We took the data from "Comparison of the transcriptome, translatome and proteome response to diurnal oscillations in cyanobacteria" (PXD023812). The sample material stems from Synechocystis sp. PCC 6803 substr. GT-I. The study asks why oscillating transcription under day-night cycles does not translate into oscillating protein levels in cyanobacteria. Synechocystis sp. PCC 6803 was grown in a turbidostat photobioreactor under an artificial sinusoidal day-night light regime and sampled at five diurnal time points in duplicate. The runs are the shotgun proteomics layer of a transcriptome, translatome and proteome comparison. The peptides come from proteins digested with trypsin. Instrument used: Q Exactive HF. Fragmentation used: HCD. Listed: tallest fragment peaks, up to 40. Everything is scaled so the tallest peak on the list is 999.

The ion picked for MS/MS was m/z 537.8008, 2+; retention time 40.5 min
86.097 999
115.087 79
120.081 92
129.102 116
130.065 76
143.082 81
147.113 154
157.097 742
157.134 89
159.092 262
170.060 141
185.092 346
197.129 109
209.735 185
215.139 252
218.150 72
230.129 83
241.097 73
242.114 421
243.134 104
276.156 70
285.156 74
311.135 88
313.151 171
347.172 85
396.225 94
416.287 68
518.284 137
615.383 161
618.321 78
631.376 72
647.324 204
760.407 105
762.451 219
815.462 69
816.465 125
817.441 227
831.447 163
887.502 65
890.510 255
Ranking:
1. (+26.02)-SAGAFAQVVAK (probable)
Modified residues: an acetaldehyde adduct on the N-terminus | Monoisotopic mass: 1073.5869 Da | Precursor error: +0.1 ppm | Bonds covered: 7 of 10 | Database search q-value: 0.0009
Matched peaks: 120.08 = imm. F | 129.10 = y1-18 | 147.11 = y1 | 157.10 = a2 | 185.09 = b2 | 218.15 = y2 | 242.11 = b3 | 285.16 = a4 | 313.15 = b4 | 347.17 = internal FAQ | 416.29 = y4 | 615.38 = y6 | 762.45 = y7 | 816.47 = y8-17 | 890.51 = y9